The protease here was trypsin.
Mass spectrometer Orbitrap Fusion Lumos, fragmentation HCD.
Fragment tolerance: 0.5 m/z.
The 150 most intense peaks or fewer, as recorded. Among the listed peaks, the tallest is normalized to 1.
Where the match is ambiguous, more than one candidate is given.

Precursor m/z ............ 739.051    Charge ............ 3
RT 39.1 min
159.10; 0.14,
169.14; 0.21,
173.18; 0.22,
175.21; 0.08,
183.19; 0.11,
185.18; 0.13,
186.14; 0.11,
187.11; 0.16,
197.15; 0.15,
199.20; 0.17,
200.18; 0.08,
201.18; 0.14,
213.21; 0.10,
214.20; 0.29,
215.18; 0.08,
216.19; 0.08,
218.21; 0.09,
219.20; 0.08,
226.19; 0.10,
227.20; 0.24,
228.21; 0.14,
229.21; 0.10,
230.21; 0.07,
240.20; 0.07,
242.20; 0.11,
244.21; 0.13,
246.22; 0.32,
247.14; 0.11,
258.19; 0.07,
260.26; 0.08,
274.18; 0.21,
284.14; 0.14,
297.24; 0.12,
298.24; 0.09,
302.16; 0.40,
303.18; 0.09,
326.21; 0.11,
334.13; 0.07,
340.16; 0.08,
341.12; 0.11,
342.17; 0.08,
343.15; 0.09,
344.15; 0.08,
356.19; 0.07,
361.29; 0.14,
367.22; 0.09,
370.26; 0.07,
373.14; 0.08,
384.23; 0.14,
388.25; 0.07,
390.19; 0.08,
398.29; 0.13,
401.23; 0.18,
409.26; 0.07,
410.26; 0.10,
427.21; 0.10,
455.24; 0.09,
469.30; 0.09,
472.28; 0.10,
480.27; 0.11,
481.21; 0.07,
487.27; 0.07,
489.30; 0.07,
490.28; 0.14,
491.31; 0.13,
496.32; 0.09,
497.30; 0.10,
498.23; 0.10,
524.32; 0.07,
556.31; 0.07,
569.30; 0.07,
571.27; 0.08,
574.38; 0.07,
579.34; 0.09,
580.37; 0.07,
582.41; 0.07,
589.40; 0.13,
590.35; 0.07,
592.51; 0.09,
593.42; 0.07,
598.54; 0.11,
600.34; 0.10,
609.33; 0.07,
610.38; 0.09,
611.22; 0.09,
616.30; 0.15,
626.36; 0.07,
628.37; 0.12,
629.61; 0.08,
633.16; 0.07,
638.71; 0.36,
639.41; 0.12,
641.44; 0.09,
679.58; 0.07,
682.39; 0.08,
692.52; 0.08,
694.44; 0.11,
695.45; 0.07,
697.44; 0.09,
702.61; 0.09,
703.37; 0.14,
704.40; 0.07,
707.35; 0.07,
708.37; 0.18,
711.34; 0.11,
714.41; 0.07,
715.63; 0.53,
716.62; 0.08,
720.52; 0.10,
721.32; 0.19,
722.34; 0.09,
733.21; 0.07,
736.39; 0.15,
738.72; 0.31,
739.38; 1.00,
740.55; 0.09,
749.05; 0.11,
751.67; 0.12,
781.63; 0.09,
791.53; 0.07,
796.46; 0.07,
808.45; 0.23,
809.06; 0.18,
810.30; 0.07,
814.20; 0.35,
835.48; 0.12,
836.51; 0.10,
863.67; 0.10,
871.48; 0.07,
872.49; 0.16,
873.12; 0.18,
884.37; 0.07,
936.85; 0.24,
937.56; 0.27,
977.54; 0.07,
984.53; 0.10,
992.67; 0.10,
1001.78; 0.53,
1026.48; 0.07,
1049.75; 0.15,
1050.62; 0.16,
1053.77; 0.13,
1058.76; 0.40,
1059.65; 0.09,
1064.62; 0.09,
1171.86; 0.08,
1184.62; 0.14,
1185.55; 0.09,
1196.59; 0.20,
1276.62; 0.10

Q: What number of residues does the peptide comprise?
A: Residue count: 18.

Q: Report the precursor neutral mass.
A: From (m/z − 1.00728) × 3 we get 2214.131 Da.

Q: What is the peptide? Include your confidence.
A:
1) VNEEQWPLREVVFVEDVK | high

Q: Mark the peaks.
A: 159.10 [imm W]; 214.20 [b2]; 246.22 [y2]; 343.15 [b3 or y3-H2O]; 361.29 [y3]; 472.28 [b4 or y4-H2O]; 490.28 [y4]; 589.40 [y5]; 600.34 [b5]; 610.38 [y10++]; 641.44 [b10++]; 715.63 [y12++]; 736.39 [y6]; 808.45 [y13++]; 814.20 [b13++]; 835.48 [y7]; 863.67 [b14++ or y14-H2O++]; 872.49 [y14++]; 936.85 [y15++]; 1001.78 [y16++]; 1058.76 [y17++]